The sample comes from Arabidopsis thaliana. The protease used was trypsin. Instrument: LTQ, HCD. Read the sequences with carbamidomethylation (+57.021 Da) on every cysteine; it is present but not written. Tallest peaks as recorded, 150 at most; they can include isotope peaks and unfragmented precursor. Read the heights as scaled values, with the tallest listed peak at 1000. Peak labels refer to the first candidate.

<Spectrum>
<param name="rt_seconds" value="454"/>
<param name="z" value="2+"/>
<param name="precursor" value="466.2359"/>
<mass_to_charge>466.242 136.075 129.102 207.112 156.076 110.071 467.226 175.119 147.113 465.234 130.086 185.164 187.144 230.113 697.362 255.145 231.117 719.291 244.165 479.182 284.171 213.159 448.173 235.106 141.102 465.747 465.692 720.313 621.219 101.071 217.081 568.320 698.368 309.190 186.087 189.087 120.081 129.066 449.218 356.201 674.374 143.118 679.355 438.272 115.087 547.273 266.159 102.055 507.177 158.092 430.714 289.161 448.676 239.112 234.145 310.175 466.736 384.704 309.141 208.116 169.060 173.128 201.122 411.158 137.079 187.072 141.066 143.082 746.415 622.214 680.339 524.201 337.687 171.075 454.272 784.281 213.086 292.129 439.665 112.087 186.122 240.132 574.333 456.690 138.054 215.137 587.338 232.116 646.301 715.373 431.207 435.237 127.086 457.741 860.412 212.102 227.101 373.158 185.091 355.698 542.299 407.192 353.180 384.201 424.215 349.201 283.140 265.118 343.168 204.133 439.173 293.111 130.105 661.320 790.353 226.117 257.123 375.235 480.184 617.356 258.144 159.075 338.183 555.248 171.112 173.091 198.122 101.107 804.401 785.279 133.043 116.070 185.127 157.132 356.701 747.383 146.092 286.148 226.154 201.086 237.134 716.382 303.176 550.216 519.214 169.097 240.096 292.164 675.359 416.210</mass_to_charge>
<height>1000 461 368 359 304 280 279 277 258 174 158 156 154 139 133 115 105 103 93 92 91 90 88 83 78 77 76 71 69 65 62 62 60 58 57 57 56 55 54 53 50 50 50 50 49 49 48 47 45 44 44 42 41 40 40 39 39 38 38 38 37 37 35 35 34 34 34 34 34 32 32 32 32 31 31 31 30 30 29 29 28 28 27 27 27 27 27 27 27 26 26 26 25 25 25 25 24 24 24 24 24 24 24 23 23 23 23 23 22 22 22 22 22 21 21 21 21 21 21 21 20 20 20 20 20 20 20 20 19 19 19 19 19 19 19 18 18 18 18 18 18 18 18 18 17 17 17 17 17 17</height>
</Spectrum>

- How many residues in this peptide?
  Length: 8 residues.

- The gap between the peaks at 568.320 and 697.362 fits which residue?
  Here the gap is 129.042, a match for glutamate (E) with its residue mass of 129.043.

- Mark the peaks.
  y1 +K = 147.113; y2 +H = 284.171; y4 +GI = 454.272; y5 +N = 568.320; y6 +E = 697.362; y7 +Y = 860.412; y7++ = 430.714; b2 +AY = 235.106; y1-H2O = 129.102; y1-NH3 = 130.086; y2-H2O = 266.159; y6-H2O = 679.355; y6-NH3 = 680.339; a2 = 207.112; imm. K = 101.107; imm. E = 102.055; imm. H = 110.071; imm. Y = 136.075; y1-H2O iso1 = 130.105; imm. Y iso1 = 137.079; a2 iso1 = 208.116; y6 iso1 = 698.368

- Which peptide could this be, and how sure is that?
  - AYENGIHK, very high

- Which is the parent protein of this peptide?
  Citrate synthase 4, mitochondrial (CSY4, P20115), residues 192 to 199; number of other genes with the same peptide: 2.

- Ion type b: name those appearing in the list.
  b2.

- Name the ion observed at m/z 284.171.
  The ion y2 gives the peak at m/z 284.171; it corresponds to the last 2 residues (HK), charge 1+.

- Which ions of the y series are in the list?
  y1, y2, y4, y5, y6 and y7.